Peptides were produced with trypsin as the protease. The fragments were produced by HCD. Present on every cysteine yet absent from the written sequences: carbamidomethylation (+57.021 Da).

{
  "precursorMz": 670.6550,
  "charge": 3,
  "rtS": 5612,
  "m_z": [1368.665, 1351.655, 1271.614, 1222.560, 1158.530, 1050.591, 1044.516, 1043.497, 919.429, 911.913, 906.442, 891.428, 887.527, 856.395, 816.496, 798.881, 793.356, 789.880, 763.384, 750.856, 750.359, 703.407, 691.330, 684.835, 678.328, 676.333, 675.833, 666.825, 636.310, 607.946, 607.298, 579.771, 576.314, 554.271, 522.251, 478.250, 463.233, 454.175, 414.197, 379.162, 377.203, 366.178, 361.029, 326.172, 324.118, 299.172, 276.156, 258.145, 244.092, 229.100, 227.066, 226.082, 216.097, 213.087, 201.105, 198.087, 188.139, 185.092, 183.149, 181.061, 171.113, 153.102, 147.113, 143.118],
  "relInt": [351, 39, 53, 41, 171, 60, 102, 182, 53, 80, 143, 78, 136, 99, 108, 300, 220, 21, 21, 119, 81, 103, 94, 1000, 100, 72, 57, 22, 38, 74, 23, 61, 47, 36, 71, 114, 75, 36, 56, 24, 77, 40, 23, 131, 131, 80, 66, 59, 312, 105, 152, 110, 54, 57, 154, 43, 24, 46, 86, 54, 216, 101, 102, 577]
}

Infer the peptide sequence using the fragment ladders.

Since the precursor at m/z 670.6550 has charge 3+, its neutral mass is 2008.943 Da.

y ions in order from the C-terminus, measured from water plus a proton (19.018):
y1 147.113: +128.095 = K
y2 276.156: +129.043 = E
y3 377.203: +101.047 = T
y4 478.250: +101.047 = T
y5 607.298: +129.048 = E
y6 678.328: +71.030 = A
y7 793.356: +115.028 = D
y8 906.442: +113.086 = L/I
y9 1043.497: +137.055 = H
y10 1158.530: +115.033 = D
y11 1271.614: +113.084 = L/I
y12 1368.665: +97.051 = P
Subtracting the last y ion from MH+: 641.29 = a gap, not read here

From the N-terminus, the b series, with one proton (1.007) as its origin:
b2 171.113: +170.106 = a gap that could be A + V, or G + L/I
b3 299.172: +128.059 = Q
b4 414.197: +115.025 = D

The complement of y 1368.665 lies 228.10 from b 414.197: a gap that could be D + L/I, or E + V, or M + P, or N + N

Partial sequence: [gap 170.106]QD[gap 228.10]PLDHLDAETTEK. Leu and Ile weigh the same, so both are written L.

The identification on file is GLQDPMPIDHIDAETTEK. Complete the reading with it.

GL weighs 170.106, for the gap of 170.106.
PM weighs 228.093, for the gap of 228.10.
Whole peptide: calculated 2008.941 Da, measured 2008.943.

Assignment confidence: confident, 99%
Peak identities: a_2 143.118, y_1 147.113, b_2-H2O 153.102, b_2 171.113, internal DP-CO 185.092, internal PM-CO 201.105, internal DP 213.087, internal QD-CO 216.097, internal PM 229.100, internal QD 244.092, y_2-H2O 258.145, y_2 276.156, b_3 299.172, internal PID 326.172, internal IDH 366.178, y_3 377.203, b_4 414.197, internal PIDH 463.233, y_4 478.250, y_9²⁺ 522.251, internal PIDHI 576.314, y_10²⁺ 579.771, y_5 607.298, y_11²⁺ 636.310, b_12²⁺ 666.825, y_12-H2O²⁺ 675.833, y_12-H2O²⁺ 13C 676.333, y_6 678.328, y_12²⁺ 684.835, y_13²⁺ 750.359, y_13²⁺ 13C 750.856, y_14-H2O²⁺ 789.880, y_7 793.356, y_14²⁺ 798.881, y_15²⁺ 856.395, y_8 906.442, y_16-NH3²⁺ 911.913, y_9 1043.497, y_10 1158.530, y_11 1271.614, y_12 1368.665
Likely interfering peptide: TSTYALTNVTLR, charge 2, m/z 670.36; its peaks: y_6 703.407, y_7 816.496, y_8 887.527, y_9 1050.591